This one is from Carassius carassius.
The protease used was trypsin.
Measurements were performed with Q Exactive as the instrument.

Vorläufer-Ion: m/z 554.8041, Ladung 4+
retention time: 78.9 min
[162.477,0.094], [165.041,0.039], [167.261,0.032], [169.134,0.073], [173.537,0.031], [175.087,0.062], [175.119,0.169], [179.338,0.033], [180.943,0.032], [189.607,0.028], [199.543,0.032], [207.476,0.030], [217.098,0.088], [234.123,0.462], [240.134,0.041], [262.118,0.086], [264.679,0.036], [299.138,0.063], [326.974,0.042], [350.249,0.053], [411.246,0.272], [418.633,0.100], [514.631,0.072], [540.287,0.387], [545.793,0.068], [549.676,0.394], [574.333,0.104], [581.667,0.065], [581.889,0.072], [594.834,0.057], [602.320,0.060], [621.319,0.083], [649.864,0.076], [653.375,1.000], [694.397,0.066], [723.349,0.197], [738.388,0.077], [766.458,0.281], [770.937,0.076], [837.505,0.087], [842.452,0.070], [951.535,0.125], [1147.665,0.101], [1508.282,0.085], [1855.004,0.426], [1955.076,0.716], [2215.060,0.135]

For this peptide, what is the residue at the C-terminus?
R = arginine.

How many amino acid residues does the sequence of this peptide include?
Peptide length = 19 residues.

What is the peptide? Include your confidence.
NFVDSLHQKPVNAIIEHVR
Chance of being right: 99%
Alternatives: nothing close

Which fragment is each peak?
175.119 [y1] | 234.123 [a2] | 262.118 [b2] | 411.246 [y3] | 540.287 [y4] | 574.333 [y10²⁺] | 653.375 [y5] | 766.458 [y6] | 770.937 [y13²⁺] | 837.505 [y7] | 951.535 [y8] | 1147.665 [y10] | 1955.076 [y17]